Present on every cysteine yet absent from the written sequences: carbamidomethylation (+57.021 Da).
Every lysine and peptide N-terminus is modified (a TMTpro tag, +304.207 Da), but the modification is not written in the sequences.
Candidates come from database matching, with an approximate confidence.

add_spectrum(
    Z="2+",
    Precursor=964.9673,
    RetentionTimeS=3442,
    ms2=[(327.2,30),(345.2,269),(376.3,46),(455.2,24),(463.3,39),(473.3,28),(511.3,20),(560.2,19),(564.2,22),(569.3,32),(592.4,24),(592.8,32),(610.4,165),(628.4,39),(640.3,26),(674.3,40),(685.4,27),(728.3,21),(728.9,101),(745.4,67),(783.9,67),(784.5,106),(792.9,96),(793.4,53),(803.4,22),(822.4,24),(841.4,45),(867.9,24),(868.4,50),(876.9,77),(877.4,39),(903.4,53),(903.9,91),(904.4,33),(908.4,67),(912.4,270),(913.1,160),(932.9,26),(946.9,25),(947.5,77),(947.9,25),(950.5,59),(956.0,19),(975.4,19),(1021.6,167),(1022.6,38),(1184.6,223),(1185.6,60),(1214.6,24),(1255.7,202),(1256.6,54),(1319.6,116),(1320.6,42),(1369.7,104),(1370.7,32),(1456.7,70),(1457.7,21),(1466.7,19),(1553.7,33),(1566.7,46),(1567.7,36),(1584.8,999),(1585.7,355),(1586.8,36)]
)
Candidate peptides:
  ASFPDQAYANSQPAAS, near certain, 99%
Error: -1.9 ppm; Matched intensity: 66%; Bond coverage: 11 of 15; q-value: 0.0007; From protein: Signaling threshold-regulating transmembrane adapter 1 (SIT1, Q9Y3P8); Precursor neutral mass: 1927.920 Da; Residues whose order the peaks leave open: P4-D5, P13-S16
Fragment ions: 345.2 y4, 473.3 y5, 560.2 y6, 674.3 y7, 745.4 y8, 908.4 y9, 1319.6 y13, 1466.7 y14, 1553.7 y15, 376.3 b1, 463.3 b2, 610.4 b3, 822.4 b5, 950.5 b6, 1021.6 b7, 1184.6 b8, 1255.7 b9, 1369.7 b10, 1456.7 b11, 1584.8 b12, 327.2 y4-H2O, 455.2 y5-H2O, 728.3 y8-NH3, 592.4 b3-H2O, 1566.7 b12-H2O, 1022.6 b7 13C, 1185.6 b8 13C, 1256.6 b9 13C, 1320.6 y13 13C, 1370.7 b10 13C, 1457.7 b11 13C, 1585.7 b12 13C

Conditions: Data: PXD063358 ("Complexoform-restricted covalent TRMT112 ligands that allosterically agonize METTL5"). The biological source of the sample is Homo sapiens. Recorded for this sample: strain: Ramos; material: cells; extract: streptavidin enrichment of probe-labelled proteins (protein-directed ABPP); method: TMT multiplex, MS3, Orbitrap; multiplexed conditions: DMSO or competitors FWG-1A, FWG-1B, FWG-2A, FWG-2B (50 µM, 3 h) followed by alkyne probes FWG-3A, FWG-3B, FWG-4A, FWG-4B (10 µM, 1 h); fraction: 06. Digest: trypsin. Ion dissociation was performed by CID. Fragment m/z values are accurate only to about 0.5.